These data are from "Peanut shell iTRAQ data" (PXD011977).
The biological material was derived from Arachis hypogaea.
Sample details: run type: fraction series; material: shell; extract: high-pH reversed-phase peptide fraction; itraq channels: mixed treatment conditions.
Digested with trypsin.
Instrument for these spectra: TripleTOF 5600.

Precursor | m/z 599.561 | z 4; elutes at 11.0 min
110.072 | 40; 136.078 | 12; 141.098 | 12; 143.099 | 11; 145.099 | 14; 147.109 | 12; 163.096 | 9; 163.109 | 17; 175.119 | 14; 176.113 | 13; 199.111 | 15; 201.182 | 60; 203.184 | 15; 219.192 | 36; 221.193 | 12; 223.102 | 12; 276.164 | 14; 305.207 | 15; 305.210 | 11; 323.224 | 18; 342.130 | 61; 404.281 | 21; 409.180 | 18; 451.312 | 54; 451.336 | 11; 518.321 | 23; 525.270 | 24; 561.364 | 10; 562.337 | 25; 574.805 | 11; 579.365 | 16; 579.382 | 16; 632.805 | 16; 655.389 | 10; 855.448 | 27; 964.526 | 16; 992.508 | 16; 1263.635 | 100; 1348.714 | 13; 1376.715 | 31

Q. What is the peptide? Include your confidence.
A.
#1 (itraq8)-VNHEAHGVDIPEDVQK(itraq8) (near certain, 99%)

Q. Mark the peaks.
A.
m/z 451.312: y1
m/z 579.382: y2
m/z 404.281: b1
m/z 518.321: b2
m/z 655.389: b3
m/z 855.448: b5
m/z 992.508: b6
m/z 525.270: b7 2+
m/z 574.805: b8 2+
m/z 1263.635: b9
m/z 1376.715: b10
m/z 561.364: y2-H2O
m/z 562.337: y2-NH3
m/z 964.526: a6
m/z 1348.714: a10
m/z 342.130: internal PED
m/z 409.180: internal HGVD
m/z 110.072: immonium H
m/z 305.210: whole tag